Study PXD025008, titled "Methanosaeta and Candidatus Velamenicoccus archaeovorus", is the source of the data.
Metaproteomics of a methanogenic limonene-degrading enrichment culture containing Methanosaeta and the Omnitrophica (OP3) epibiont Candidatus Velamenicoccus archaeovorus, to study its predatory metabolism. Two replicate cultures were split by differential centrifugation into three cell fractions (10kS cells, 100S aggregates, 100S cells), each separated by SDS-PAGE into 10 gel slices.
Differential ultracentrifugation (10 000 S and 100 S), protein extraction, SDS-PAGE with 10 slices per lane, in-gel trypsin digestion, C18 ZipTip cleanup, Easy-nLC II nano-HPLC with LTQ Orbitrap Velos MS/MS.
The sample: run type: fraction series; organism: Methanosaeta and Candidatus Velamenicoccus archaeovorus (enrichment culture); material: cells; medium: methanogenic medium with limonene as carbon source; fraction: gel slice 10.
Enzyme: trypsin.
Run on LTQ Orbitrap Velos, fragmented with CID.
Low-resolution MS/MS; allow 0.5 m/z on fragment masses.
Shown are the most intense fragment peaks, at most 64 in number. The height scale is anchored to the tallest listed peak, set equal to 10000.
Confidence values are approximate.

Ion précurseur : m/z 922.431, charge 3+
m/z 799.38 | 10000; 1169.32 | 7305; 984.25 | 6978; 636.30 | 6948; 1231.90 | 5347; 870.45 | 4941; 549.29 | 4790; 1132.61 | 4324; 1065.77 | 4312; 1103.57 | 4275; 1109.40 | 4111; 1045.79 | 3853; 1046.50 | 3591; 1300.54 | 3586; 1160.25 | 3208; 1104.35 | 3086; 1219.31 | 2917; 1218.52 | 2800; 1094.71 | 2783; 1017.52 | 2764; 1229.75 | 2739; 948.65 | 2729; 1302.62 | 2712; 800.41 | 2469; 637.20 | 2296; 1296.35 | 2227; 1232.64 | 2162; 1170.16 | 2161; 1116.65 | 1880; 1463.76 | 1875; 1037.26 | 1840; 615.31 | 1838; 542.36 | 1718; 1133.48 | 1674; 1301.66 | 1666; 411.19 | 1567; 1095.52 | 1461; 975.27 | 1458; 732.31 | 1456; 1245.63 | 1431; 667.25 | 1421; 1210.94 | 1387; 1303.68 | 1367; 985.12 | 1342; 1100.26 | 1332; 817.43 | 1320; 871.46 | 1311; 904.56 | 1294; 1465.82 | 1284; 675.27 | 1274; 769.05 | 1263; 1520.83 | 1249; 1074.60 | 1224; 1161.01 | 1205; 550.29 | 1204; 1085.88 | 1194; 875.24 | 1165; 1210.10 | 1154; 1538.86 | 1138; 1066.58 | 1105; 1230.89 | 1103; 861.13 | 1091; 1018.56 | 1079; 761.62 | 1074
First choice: ESIVMDPTTAALAYGLDFAYSNMER
Match confidence: 99%
Alternatives: n/a
Modified residues: none
Elemental formula: C121H185N29O41S2
Monoisotopic mass: 2764.2724 Da
Stretches of unproven order: E1-I3, P7-A10, N22-M23
Explained peaks:
y4 549.29
y5 +S 636.30
y6 +Y 799.38
y7 +A 870.45
y8 +F 1017.52
y9 +D 1132.61
y10 +L 1245.63
y11 +G 1302.62
y12 +Y 1465.82
y13^2 +A 769.05
y15^2 +AL 861.13
y20^2 1103.57
y21^2 +M 1169.32
y22^2 +V 1218.52
b6 675.27
b11 1116.65
b12 +L 1229.75
b12^2 615.31
b14 +AY 1463.76
b14^2 732.31
b15 +G 1520.83
b16^2 +L 817.43
b17^2 +D 875.24
b18^2 +F 948.65
b19^2 +A 984.25
b20^2 +Y 1065.77
b21^2 +S 1109.40
b23^2 +NM 1231.90
b24^2 +E 1296.35
y20-18^2 1094.71
y21-18^2 1160.25
b4-18 411.19
b5-18 542.36
b19-18^2 975.27
b21-18^2 1100.26
y4 iso1 550.29
y5 iso1 637.20
y6 iso1 800.41
y7 iso1 871.46
y8 iso1 1018.56
y9 iso1 1133.48
b12 iso1 1230.89
y11 iso1 1303.68